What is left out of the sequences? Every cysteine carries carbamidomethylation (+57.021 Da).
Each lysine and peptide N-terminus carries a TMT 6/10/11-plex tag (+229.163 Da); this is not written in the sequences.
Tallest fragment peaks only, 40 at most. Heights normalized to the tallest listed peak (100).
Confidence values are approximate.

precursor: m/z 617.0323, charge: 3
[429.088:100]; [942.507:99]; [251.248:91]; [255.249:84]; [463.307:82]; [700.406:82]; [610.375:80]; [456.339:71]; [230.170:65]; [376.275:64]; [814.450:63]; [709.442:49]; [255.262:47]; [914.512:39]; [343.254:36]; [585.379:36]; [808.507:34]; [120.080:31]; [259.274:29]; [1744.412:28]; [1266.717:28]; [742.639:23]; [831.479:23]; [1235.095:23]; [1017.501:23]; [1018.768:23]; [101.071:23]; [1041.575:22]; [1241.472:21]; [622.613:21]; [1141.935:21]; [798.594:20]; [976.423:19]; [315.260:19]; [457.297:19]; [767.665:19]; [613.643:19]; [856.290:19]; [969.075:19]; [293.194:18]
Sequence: LIEDNQVVVFSK 99%
Formula: C79[13C]8H143N17[15N]2O24
Monoisotopic mass: 1848.0762 Da
Precursor mass error: -0.6 ppm
Matched intensity: 55%
Bond coverage: 11 of 11
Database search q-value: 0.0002
Protein match: thioredoxin-disulfide reductase (NADPH) (A0A3Q2C8C1)
Taxon: Cyprinodon variegatus
Order not fixed by the main ion series: none
Fragment assignments: 942.51 -> b6, 463.31 -> y2, 700.41 -> b4, 610.38 -> y3, 456.34 -> b2, 230.17 -> intact tag, 376.28 -> y1, 814.45 -> b5, 709.44 -> y4, 914.51 -> a6, 343.25 -> b1, 585.38 -> b3, 808.51 -> y5, 120.08 -> F immonium, 101.07 -> Q immonium, 1041.58 -> b7, 315.26 -> a1

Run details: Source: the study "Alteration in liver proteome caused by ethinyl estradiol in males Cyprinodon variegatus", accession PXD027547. Material from Cyprinodon variegatus was analysed. Liver proteins extracted in urea/thiourea/CHAPS by sonication, acetone precipitated, trypsin digested, TMT10-plex labelled, pooled, high-pH reversed-phase fractionated into 8 fractions; nanoLC (EASY-nLC) ESI-MS/MS on LTQ Orbitrap Elite. Sample conditions: run type: fraction series; material: liver; sex: male; TMT mix: 5 ethinyl estradiol 100 ng/L pools and 5 solvent control (DMSO) pools; time: 7 days exposure. Digested with trypsin. Spectra were acquired on LTQ Orbitrap Elite.